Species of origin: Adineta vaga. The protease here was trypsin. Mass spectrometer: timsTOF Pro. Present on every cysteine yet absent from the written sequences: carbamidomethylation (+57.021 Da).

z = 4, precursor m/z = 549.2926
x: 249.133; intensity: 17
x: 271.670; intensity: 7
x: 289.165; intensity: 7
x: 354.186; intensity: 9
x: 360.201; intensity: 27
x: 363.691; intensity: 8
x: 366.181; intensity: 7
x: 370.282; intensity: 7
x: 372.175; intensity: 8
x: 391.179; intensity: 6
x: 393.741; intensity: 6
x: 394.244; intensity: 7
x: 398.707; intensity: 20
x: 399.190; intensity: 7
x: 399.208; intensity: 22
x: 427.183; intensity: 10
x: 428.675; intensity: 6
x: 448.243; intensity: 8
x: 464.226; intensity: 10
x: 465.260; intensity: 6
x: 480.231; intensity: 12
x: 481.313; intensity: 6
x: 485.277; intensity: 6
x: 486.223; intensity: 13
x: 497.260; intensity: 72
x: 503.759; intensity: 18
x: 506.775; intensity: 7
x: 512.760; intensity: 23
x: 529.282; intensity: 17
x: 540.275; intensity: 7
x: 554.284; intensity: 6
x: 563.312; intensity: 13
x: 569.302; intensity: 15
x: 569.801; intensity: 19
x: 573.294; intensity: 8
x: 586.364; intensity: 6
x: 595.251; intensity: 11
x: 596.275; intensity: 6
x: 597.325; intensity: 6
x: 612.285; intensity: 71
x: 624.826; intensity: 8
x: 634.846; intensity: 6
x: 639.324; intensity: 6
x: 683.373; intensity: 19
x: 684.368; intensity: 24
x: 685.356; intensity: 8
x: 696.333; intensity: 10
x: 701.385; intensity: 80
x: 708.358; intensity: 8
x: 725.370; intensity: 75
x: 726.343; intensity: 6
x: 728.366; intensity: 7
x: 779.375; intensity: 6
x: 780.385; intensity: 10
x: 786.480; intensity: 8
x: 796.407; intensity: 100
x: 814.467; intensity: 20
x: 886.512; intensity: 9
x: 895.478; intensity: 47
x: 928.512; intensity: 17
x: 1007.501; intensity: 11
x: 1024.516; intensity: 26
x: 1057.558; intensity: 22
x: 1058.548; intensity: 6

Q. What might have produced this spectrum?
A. KKLESDINELEVALDHANR, probability 99%

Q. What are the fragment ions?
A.
- 249.133: y4++
- 289.165: y2
- 354.186: y6-H2O++
- 360.201: y3
- 366.181: int. LDH
- 370.282: b3
- 372.175: int. ELE
- 398.707: y7++
- 448.243: y8++
- 480.231: y4-NH3
- 481.313: b4-H2O
- 486.223: int. NELE
- 497.260: y4
- 503.759: y9-H2O++
- 512.760: y9++
- 529.282: b9++
- 569.302: y10++
- 569.801: y10++ iso1
- 586.364: b5
- 595.251: y5-NH3
- 612.285: y5
- 624.826: y11-H2O++
- 683.373: b6-H2O
- 684.368: b6-NH3
- 701.385: b6
- 725.370: y6
- 779.375: y7-NH3
- 796.407: y7
- 814.467: b7
- 895.478: y8
- 928.512: b8
- 1007.501: y9-NH3
- 1024.516: y9
- 1057.558: b9